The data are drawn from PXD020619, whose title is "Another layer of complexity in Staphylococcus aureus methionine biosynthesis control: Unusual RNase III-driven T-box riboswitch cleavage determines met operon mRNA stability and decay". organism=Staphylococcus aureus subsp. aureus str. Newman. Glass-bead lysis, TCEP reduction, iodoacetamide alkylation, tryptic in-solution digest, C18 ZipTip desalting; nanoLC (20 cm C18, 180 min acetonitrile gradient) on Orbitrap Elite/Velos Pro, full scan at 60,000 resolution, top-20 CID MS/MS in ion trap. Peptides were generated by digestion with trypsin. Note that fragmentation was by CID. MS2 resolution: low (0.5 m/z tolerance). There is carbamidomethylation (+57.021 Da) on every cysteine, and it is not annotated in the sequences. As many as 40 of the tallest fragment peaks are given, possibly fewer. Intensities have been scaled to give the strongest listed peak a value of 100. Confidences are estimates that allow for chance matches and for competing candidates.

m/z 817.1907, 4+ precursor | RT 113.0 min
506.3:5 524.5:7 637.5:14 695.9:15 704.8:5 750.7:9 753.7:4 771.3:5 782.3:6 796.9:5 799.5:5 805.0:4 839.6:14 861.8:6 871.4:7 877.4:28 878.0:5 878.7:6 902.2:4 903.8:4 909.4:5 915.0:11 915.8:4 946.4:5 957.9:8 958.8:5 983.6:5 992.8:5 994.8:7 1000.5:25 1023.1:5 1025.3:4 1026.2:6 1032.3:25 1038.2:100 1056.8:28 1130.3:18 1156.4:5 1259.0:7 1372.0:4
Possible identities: {"LK[Label:13C(6)15N(2)]TGQETEINAPGPHITSTQFEQLLQQIK[Label:13C(6)15N(2)]": 0.90}
Intensity explained: 62%
Cleavages seen: 8 of 28
Taxon: Staphylococcus aureus
Measured neutral mass: 3264.734 Da
Assigned peaks:
506.3 5 y4-H2O
524.5 7 y4
637.5 14 y5
695.9 15 unknown
704.8 5 unknown
750.7 9 y6
753.7 4 unknown
771.3 5 unknown
782.3 6 unknown
796.9 5 unknown
799.5 5 unknown
805.0 4 unknown
839.6 14 unknown
861.8 6 unknown
871.4 7 unknown
877.4 28 b24(3+) or b8-H2O
878.0 5 unknown
878.7 6 y7
902.2 4 unknown
903.8 4 unknown
909.4 5 unknown
915.0 11 b25(3+)
915.8 4 unknown
946.4 5 unknown
957.9 8 unknown
958.8 5 unknown
983.6 5 b19-H2O(2+)
992.8 5 b19(2+)
994.8 7 unknown
1000.5 25 b27(3+) or y27-H2O(3+)
1023.1 5 unknown
1025.3 4 unknown
1026.2 6 unknown
1032.3 25 unknown
1038.2 100 b28(3+)
1056.8 28 b20(2+)
1130.3 18 b21(2+)
1156.4 5 unknown
1259.0 7 b23(2+)
1372.0 4 b25(2+)